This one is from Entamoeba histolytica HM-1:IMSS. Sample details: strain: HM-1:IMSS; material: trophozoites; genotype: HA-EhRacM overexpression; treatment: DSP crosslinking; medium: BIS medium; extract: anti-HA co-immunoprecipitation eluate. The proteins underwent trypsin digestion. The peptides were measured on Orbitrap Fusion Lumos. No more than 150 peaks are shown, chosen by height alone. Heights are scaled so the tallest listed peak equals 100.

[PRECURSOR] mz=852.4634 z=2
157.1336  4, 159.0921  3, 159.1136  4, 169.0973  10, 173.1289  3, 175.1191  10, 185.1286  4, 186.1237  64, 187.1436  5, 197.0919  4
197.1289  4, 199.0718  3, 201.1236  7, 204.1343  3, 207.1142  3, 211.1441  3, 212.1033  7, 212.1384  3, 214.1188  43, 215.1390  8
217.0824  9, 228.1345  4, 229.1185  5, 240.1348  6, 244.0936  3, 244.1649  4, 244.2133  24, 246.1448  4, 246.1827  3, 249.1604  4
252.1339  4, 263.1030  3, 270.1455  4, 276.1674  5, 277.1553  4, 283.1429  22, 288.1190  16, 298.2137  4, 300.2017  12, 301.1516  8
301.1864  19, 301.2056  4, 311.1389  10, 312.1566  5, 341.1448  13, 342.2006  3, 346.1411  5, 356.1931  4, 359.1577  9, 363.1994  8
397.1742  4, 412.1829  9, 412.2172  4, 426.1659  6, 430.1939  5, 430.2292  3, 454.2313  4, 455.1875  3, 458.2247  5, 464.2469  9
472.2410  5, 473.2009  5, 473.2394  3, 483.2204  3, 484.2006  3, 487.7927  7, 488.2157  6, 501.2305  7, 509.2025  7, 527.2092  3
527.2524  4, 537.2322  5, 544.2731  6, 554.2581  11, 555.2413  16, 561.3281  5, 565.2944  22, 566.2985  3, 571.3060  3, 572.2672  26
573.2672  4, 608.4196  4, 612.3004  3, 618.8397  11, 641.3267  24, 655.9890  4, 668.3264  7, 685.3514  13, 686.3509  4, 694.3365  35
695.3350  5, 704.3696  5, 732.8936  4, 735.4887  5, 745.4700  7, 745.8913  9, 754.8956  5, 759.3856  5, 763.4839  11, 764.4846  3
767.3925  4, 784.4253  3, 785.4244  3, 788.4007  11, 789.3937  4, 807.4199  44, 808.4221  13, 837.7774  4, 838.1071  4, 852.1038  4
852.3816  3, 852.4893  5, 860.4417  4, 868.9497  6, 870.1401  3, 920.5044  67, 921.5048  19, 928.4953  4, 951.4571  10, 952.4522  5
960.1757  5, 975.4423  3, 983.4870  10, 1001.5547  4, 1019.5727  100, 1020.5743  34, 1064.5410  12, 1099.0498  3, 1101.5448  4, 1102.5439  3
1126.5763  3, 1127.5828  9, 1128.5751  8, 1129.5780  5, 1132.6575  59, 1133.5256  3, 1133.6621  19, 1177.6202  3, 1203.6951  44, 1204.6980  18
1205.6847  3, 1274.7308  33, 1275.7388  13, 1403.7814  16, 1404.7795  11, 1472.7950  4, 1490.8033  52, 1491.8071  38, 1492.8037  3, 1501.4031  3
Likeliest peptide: NVSEAAIVLLETTSTR - high
Calculated monoisotopic mass: 1702.9101 Da
Share of listed intensity explained: 65%
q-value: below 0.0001
Protein: Exportin 1 family protein (EHI_107080, C4M149)
Residues: 330-345
Taxon: Entamoeba histolytica
Order not fixed by the main ion series: N1-V2
Peak labels: y1 at 175.1191, y2 at 276.1674, y3 at 363.1994, y4 at 464.2469, y5 at 565.2944, y6 at 694.3365, y7 at 807.4199, y8 at 920.5044, y9 at 1019.5727, y10 at 1132.6575, y11 at 1203.6951, y12 at 1274.7308, y13 at 1403.7814, y14 at 1490.8033, b2 at 214.1188, b3 at 301.1516, b4 at 430.1939, b5 at 501.2305, b6 at 572.2672, b7 at 685.3514, b8 at 784.4253, y9-H2O at 1001.5547, y14-H2O at 1472.7950, b2-NH3 at 197.0919, b3-H2O at 283.1429, b4-H2O at 412.1829, b5-H2O at 483.2204, b5-NH3 at 484.2006, b6-H2O at 554.2581, b6-NH3 at 555.2413, b7-NH3 at 668.3264, b8-NH3 at 767.3925, a2 at 186.1237, a5 at 473.2394, a6 at 544.2731, internal AI-CO at 157.1336, internal AI at 185.1286, internal SE-H2O at 199.0718, internal SE at 217.0824, internal SEA at 288.1190, internal SEAA at 359.1577, y5 iso1 at 566.2985, b6 iso1 at 573.2672, b7 iso1 at 686.3509, y6 iso1 at 695.3350, b8 iso1 at 785.4244, y7 iso1 at 808.4221, y8 iso1 at 921.5048, y9 iso1 at 1020.5743, y10 iso1 at 1133.6621, y11 iso1 at 1204.6980, y12 iso1 at 1275.7388, y13 iso1 at 1404.7795, y14 iso1 at 1491.8071, y14 iso2 at 1492.8037